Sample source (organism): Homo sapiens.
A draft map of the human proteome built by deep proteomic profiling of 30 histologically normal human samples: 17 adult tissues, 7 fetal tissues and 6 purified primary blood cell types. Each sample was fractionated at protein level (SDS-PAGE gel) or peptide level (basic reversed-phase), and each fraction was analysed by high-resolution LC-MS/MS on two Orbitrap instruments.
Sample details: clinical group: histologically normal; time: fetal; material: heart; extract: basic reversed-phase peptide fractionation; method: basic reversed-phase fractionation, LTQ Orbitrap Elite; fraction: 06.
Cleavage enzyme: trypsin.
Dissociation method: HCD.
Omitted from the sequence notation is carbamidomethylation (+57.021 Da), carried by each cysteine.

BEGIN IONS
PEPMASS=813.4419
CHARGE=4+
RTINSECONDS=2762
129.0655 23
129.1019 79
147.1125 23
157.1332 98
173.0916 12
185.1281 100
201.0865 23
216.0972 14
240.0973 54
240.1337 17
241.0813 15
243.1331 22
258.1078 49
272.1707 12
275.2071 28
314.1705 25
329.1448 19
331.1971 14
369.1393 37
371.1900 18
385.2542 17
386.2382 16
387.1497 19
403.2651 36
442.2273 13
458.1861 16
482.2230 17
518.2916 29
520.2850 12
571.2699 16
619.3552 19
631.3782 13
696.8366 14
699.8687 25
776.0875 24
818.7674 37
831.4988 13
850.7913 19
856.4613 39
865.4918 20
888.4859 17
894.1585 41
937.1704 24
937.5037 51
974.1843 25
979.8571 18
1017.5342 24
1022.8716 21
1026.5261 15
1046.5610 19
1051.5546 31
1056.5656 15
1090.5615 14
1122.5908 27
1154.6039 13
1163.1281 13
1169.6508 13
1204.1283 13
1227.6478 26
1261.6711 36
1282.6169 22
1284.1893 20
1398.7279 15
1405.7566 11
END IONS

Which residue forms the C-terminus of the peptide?
Lysine, i.e. K.

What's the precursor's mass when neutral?
Taking the proton mass 1.00728 off the m/z and then multiplying by 4 gives 3249.738 Da.

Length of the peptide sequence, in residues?
Residue count: 28.

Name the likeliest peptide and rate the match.
* LAEQELIETSERVQLLHSQNTSLIN[Deamidated]QKK | near certain, 98%

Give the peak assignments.
mz,ion
147.1125,y1
275.2071,y2
403.2651,y3
518.2916,y4
631.3782,y5
831.4988,y7
1261.6711,y11
1398.7279,y12
699.8687,y12^2+
1163.1281,y20^2+
1227.6478,y21^2+
818.7674,y21^3+
1284.1893,y22^2+
856.4613,y22^3+
894.1585,y23^3+
937.1704,y24^3+
979.8571,y25^3+
1022.8716,y26^3+
185.1281,b2
314.1705,b3
442.2273,b4
571.2699,b5
129.1019,y1-H2O
385.2542,y3-H2O
386.2382,y3-NH3
1154.6039,y20-NH3^2+
157.1332,a2
173.0916,internal-AE-CO
201.0865,internal-AE
216.0972,internal-SQ
240.0973,internal-EQ-H2O
243.1331,internal-EL
258.1078,internal-EQ
329.1448,internal-AEQ
369.1393,internal-EQE-H2O
371.1900,internal-QEL
387.1497,internal-EQE
458.1861,internal-AEQE
937.5037,y24^3+ M+1